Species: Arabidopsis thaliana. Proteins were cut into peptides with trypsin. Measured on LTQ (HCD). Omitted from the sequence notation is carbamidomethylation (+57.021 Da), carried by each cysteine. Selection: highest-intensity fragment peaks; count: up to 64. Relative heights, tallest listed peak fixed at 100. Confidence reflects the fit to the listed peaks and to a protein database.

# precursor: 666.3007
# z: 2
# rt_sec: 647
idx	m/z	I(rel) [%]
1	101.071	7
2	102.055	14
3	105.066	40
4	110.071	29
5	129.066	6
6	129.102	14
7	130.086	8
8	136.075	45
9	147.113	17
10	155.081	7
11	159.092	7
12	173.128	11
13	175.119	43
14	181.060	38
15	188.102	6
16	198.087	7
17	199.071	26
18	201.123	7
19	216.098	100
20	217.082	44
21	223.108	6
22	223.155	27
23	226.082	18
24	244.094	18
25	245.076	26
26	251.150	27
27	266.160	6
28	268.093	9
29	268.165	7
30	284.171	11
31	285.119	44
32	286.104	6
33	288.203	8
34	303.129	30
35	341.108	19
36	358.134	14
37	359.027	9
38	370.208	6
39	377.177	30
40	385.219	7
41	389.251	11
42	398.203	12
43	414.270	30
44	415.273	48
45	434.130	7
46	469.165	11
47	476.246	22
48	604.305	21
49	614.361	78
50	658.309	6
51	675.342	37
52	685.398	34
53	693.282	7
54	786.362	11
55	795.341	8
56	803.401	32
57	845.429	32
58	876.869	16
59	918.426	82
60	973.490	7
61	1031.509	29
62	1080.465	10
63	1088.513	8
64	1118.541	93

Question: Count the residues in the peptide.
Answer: Number of residues: 11.

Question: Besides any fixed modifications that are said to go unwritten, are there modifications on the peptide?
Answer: No reportable modification.

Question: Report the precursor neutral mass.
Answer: The value is 1330.587 Da, the product of (m/z − 1.00728) and 2.

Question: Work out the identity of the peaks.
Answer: 175.119 (y1), 288.203 (y2), 389.251 (y3), 614.361 (y5), 685.398 (y6), 845.429 (y7), 973.490 (y8), 1088.513 (y9), 244.094 (b2), 226.082 (b2-H2O), 341.108 (b3-H2O), 469.165 (b4-H2O), 102.055 (a1), 216.098 (a2), 358.134 (int. NDQ), 398.203 (int. APQT), 101.071 (imm. Q)

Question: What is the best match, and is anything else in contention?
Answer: ENDQCAPQTLR
Conf.: secure

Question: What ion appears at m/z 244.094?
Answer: m/z 244.094 is b2: the first 2 residues (EN), charge 1+.

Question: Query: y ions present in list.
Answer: y1, y2, y3, y5, y6, y7, y8 and y9.

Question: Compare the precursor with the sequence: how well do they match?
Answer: m/z (calc) = 666.3041; error = -5.0 ppm.